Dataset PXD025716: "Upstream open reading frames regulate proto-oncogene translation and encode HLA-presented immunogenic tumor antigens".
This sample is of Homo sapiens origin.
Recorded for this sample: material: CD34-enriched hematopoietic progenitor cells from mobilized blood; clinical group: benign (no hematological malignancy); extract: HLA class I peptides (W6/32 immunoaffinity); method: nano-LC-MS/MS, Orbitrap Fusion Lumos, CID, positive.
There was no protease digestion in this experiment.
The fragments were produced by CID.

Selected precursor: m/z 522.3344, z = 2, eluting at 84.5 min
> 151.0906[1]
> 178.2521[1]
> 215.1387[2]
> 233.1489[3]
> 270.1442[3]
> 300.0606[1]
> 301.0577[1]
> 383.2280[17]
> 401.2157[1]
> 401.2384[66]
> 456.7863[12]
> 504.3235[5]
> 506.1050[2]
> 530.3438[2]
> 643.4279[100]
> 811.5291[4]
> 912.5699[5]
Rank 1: RLFLIPATI
ID confidence: 99%
Chemical formula: C51H86N12O11 | Backbone bonds with an ion: 4 of 8 | Source protein: Histidine decarboxylase (HDC, P19113) | Neutral mass: 1042.654 Da
Ions assigned:
  233.1489 y2
  401.2384 y4
  530.3438 b4
  643.4279 b5
  912.5699 b8
  456.7863 b8 2+
  215.1387 y2-H2O
  383.2280 y4-H2O
  270.1442 internal PAT